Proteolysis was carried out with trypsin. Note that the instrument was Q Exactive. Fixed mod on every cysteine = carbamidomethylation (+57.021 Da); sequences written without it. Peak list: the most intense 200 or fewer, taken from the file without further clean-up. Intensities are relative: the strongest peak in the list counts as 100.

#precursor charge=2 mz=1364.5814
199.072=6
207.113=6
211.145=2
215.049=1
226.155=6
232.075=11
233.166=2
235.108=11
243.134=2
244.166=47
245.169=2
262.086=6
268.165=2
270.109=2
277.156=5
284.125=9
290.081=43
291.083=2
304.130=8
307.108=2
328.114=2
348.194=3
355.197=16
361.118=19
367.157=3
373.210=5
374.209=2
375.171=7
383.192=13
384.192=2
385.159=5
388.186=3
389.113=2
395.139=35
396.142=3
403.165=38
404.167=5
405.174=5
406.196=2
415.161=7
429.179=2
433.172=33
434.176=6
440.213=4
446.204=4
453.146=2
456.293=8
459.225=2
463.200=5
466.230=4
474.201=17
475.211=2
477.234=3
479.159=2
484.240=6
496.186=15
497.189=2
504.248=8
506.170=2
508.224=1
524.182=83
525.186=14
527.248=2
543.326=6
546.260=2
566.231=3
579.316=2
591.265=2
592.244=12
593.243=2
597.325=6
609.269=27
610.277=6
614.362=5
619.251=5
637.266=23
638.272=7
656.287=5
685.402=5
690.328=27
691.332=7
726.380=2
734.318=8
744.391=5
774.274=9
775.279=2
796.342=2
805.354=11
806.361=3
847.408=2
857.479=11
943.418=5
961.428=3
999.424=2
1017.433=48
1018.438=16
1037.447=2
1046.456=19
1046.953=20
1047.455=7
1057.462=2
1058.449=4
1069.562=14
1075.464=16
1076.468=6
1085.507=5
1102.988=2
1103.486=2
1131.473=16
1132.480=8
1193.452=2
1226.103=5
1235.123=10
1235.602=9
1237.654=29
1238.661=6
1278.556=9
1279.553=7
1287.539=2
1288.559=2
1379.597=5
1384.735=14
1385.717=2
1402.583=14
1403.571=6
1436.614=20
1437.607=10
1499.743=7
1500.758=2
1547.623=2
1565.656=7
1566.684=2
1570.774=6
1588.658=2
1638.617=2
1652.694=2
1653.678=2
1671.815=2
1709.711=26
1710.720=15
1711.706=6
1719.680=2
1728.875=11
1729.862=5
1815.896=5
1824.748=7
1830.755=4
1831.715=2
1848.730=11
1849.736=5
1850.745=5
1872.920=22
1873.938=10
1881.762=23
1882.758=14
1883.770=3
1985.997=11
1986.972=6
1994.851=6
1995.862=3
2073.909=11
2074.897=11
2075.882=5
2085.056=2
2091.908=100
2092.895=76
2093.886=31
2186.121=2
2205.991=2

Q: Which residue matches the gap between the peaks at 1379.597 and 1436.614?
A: A residue mass of 57.021, that of glycine (G), matches the observed gap of 57.017.

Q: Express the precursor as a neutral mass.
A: Neutral mass = 2 × (m/z − 1.00728) = 2727.148 Da.

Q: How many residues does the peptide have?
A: 24 residues.

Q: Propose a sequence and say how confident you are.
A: YACEIPLGDGSEGTFNPDDWMEPK
Conf.: 0.99

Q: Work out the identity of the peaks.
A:
207.113 a2
211.145 internal-IP
226.155 y2-H2O
232.075 internal-AC
235.108 b2
243.134 internal-EI
244.166 y2
245.169 y2 13C
262.086 internal-CE-CO
268.165 internal-PLG
290.081 internal-CE
291.083 internal-CE 13C
328.114 internal-PDD
355.197 y3-H2O
361.118 internal-ACE
373.210 y3
383.192 internal-PLGD
384.192 internal-PLGD 13C
395.139 b3
396.142 b3 13C
403.165 internal-CEI
404.167 internal-CEI 13C
440.213 internal-PLGDG
474.201 internal-ACEI
496.186 a4
497.189 a4 13C
504.248 y4
506.170 b4-H2O
524.182 b4
525.186 b4 13C
527.248 internal-PLGDGS
609.269 a5
610.277 a5 13C
619.251 b5-H2O
637.266 b5
638.272 b5 13C
690.328 y5
691.332 y5 13C
734.318 b6
774.274 internal-PDDWME
775.279 internal-PDDWME 13C
805.354 y6
806.361 y6 13C
847.408 b7
999.424 y8-H2O
1017.433 y8
1018.438 y8 13C
1037.447 y19-H2O++
1046.456 y19++
1046.953 y19++ 13C
1047.455 y19++ 13C2
1058.449 b10-H2O
1102.988 y20++
1103.486 y20++ 13C
1131.473 y9
1132.480 y9 13C
1278.556 y10
1279.553 y10 13C
1379.597 y11
1436.614 y12
1437.607 y12 13C
1565.656 y13
1652.694 y14
1709.711 y15
1710.720 y15 13C
1824.748 y16
1881.762 y17
1882.758 y17 13C
1883.770 y17 13C2
1994.851 y18
1995.862 y18 13C
2073.909 y19-H2O
2074.897 y19-H2O 13C
2091.908 y19
2092.895 y19 13C
2093.886 y19 13C2
Probable co-eluting peptide: FLPGETVLGSGTADFPAPDTAAASPLAR (2+, m/z 1365.19): y4 456.293, y5 543.326, y6 614.362, y7 685.402, b7 744.391, b8 857.479, y11 1069.562, y13 1237.654, y15 1499.743, y19 1815.896, y20 1872.920, y21 1985.997, y22 2085.056, y23 2186.121